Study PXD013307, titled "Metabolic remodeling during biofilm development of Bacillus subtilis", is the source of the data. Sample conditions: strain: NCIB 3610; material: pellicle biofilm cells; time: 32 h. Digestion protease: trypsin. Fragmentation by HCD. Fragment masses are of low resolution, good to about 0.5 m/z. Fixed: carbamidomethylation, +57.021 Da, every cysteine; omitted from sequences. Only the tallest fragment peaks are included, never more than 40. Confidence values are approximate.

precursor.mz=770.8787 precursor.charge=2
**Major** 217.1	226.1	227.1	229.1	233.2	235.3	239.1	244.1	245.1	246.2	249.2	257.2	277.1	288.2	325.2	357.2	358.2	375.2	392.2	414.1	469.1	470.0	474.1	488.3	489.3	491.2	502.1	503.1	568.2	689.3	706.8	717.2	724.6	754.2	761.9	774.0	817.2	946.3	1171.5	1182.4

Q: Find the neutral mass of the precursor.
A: In daltons, 1539.743, from (m/z − 1.00728) × 2.

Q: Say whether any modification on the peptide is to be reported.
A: No.

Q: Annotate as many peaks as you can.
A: 229.1 (y2-NH3+), 239.1 (b2+), 469.1 (b4+), 488.3 (y4+), 568.2 (b5+), 754.2 (b7+), 761.9 (prec-H2O++), 1182.4 (b11+)

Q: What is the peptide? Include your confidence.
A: HTDDVADALDELVK, probability 99%

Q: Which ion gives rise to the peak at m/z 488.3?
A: The ion y4+ gives the peak at m/z 488.3; it corresponds to the last 4 residues (ELVK), charge 1+.

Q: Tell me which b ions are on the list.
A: b2, b4, b5, b7 and b11.

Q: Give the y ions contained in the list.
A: y4.

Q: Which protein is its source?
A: Uncharacterized protein YqxI (yqxI, P24812), residues 107 to 120.